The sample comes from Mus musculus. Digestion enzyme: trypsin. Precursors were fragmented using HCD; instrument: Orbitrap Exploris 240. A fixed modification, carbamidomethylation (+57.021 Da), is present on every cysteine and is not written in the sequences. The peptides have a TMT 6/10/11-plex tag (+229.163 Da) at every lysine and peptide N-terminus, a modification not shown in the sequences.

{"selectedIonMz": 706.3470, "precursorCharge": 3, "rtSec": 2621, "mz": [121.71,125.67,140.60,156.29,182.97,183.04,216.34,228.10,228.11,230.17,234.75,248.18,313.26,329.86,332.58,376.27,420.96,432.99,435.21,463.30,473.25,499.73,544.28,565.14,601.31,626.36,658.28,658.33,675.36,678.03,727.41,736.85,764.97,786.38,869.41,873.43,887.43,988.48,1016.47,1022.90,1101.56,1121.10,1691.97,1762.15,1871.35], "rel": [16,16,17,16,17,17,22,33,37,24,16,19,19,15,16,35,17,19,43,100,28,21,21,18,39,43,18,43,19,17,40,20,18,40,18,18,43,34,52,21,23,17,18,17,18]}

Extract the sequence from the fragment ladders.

Precursor m/z = 706.3470, charge = 3+, neutral mass = 2116.019 Da.

y series (read from the C-terminus; start 19.018, water plus a proton):
y1 376.27: +357.25 = K(+229.16)
y2 463.30: +87.03 = S
y3 626.36: +163.06 = Y
y4 727.41: +101.05 = T
y6 988.48: +261.07 = tentatively C(+57.02) + T, or M(+15.99) + N, order unknown
y7 1101.56: +113.08 = L/I
Taking the last y ion from MH+ leaves 1015.47 = residues left unassigned

b ladder (N-terminus first), start = proton (1.007):
b2 473.25: +472.24 = tentatively D + Q, or E + N, after taking off the terminal +229.16, order unknown
b3 544.28: +71.03 = A
b4 601.31: +57.03 = G
b5 658.33: +57.02 = G
b6 786.38: +128.05 = Q
b7 887.43: +101.05 = T
b8 1016.47: +129.04 = E

Reading, N- to C-terminus: [gap 472.24]AGGQTEL[gap 261.07]TYSK (unresolved stretches are given as masses). Mass does not tell L from I, so L stands for either.

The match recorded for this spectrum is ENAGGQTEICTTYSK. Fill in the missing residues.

- (+229.16)-EN: calculated 472.248, observed 472.24
- C(+57.02)T: calculated 261.078, observed 261.07
Calculated mass 2116.051 Da; observed 2116.019 Da.

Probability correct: 99%
Explained peaks: 463.30: y(2); 1016.47: b(8); 626.36: y(3); 658.33: b(5); 887.43: b(7); 727.41: y(4); 786.38: b(6); 601.31: b(4); 376.27: y(1); 988.48: y(6); 473.25: b(2); 230.17: intact tag; 1101.56: y(7); 544.28: b(3); 869.41: b(7)-H2O